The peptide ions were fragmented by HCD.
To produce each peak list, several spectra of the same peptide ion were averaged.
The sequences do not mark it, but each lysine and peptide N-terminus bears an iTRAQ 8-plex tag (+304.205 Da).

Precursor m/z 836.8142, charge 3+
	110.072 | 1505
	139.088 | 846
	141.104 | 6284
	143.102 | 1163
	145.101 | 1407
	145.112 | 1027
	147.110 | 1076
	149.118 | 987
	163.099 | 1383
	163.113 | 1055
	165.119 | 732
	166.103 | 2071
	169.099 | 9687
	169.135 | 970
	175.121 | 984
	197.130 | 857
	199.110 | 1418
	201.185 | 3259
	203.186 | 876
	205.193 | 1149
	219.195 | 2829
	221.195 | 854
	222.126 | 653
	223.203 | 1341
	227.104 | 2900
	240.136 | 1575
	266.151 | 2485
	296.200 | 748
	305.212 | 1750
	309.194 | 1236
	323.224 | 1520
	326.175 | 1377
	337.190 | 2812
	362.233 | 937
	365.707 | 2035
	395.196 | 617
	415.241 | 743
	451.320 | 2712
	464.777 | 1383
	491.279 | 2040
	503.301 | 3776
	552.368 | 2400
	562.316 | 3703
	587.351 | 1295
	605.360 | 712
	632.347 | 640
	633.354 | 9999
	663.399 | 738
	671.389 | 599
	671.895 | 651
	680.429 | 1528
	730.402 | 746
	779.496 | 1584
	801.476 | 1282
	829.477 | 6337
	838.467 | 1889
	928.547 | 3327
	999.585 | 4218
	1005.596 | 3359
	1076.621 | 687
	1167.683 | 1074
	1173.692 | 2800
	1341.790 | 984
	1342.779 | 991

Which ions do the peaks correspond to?
- 451.320: y_1 +K
- 552.368: y_2 +T
- 680.429: y_3 +Q
- 779.496: y_4 +V
- 1005.596: y_6 +PE
- 503.301: y_6^2+
- 1076.621: y_7 +A
- 1173.692: y_8 +P
- 587.351: y_8^2+
- 1341.790: y_10 +PA
- 671.389: y_10^2+
- 362.233: b_1 +G
- 491.279: b_2 +E
- 562.316: b_3 +A
- 633.354: b_4 +A
- 730.402: b_5 +P
- 829.477: b_6 +V
- 928.547: b_7 +V
- 999.585: b_8 +A
- 1167.683: b_10 +PA
- 663.399: y_3-NH3
- 605.360: a_4
- 801.476: a_6
- 141.104: internal AP-CO
- 169.099: internal AP
- 169.135: internal PV-CO
- 197.130: internal PV
- 199.110: internal PE-CO
- 227.104: internal PE
- 240.136: internal AAP
- 266.151: internal PAP
- 296.200: internal PVV
- 326.175: internal PEV
- 337.190: internal APAP
- 395.196: internal PAPE
- 305.212: cleaved tag
- 671.895: y_10^2+ isotope
- 1342.779: y_10 isotope

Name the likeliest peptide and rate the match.
GEAAPVVAPAPAPAPEVQTK (99%)

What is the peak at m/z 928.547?
The ion b_7 accounts for m/z 928.547: the first 7 residues (GEAAPVV), charge 1+.